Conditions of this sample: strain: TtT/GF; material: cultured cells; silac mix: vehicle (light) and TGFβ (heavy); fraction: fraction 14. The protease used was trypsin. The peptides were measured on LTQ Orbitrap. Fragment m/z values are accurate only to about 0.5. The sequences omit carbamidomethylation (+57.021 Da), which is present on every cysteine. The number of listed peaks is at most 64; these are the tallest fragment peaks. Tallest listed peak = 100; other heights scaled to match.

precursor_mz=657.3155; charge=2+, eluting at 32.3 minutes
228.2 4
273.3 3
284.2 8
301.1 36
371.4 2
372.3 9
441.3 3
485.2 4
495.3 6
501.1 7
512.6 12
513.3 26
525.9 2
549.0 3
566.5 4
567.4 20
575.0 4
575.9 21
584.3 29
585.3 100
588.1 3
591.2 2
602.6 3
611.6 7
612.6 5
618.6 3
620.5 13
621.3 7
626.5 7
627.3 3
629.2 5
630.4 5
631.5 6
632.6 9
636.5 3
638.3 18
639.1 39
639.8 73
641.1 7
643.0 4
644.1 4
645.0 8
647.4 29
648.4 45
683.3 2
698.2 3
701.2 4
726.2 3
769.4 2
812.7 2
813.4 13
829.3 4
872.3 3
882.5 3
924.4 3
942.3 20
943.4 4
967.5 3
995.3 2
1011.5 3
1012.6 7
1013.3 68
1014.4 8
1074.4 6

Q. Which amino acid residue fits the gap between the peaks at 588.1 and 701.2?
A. Gap 113.1: leucine or isoleucine (L/I), residue mass 113.1.

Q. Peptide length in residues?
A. It contains 11 residues.

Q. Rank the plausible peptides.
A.
* YHAESLQNMSK(+6.02) [0.99]

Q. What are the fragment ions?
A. 301.1 (b2), 372.3 (b3), 485.2 (y4), 501.1 (b4), 575.9 (y10^2), 588.1 (b5), 648.4 (precursor-18^2), 683.3 (b6-18), 701.2 (b6), 726.2 (y6), 813.4 (y7), 829.3 (b7), 924.4 (y8-18), 942.3 (y8), 995.3 (y9-18), 1013.3 (y9), 1014.4 (y9 M+1), 1074.4 (b9)

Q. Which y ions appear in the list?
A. y4, y6, y7, y8, y9 and y10.